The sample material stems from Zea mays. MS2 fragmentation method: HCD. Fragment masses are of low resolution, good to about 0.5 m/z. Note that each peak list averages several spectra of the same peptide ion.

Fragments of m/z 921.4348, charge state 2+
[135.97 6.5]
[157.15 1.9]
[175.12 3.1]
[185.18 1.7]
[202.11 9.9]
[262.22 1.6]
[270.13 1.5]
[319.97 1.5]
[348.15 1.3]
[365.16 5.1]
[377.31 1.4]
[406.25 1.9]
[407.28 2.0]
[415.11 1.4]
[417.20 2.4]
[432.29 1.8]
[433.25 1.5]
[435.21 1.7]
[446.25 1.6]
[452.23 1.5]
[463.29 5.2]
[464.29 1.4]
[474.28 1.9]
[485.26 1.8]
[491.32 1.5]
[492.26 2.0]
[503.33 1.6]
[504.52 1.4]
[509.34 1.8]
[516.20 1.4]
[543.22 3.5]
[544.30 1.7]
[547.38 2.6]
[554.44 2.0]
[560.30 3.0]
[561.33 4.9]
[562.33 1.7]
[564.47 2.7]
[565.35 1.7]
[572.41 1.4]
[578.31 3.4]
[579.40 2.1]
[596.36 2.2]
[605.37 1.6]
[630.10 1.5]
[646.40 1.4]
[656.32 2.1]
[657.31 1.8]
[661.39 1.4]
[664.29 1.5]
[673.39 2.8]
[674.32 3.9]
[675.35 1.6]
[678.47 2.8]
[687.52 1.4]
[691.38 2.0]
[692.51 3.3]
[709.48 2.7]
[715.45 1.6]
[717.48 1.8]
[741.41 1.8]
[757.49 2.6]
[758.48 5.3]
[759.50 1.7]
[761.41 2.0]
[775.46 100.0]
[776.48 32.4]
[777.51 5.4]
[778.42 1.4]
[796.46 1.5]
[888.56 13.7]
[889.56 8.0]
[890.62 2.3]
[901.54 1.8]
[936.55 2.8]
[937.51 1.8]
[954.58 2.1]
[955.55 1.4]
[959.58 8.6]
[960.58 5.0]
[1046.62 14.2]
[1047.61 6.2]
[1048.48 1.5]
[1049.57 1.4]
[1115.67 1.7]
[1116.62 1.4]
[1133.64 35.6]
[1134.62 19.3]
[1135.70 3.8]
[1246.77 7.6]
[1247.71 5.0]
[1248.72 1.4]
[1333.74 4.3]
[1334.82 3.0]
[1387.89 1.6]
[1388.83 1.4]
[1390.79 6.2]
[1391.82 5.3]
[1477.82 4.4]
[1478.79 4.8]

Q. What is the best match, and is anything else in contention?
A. SNYSGSISSAIPNTGGSSR (99%)

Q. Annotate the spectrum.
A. 175.12 y1, 202.11 b2, 365.16 b3, 463.29 y5, 464.29 y5 13C, 547.38 y6-NH3, 564.47 y6, 578.31 b6-H2O, 596.36 b6, 678.47 y7, 692.51 b7-NH3, 709.48 b7, 757.49 y8-H2O, 758.48 y8-NH3, 759.50 y8-NH3 13C, 775.46 y8, 776.48 y8 13C, 888.56 y9, 889.56 y9 13C, 936.55 b10-H2O, 954.58 b10, 955.55 b10 13C, 959.58 y10, 960.58 y10 13C, 1046.62 y11, 1047.61 y11 13C, 1133.64 y12, 1134.62 y12 13C, 1246.77 y13, 1247.71 y13 13C, 1333.74 y14, 1334.82 y14 13C, 1390.79 y15, 1391.82 y15 13C, 1477.82 y16, 1478.79 y16 13C

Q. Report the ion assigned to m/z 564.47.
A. The peak at m/z 564.47 comes from y6, that is, the last 6 residues (TGGSSR), charge 1+.

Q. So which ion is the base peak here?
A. Identity of m/z 775.46: y8 - the last 8 residues (PNTGGSSR), charge 1+.

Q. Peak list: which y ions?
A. y1, y5, y6, y7, y8, y9, y10, y11, y12, y13, y14, y15 and y16.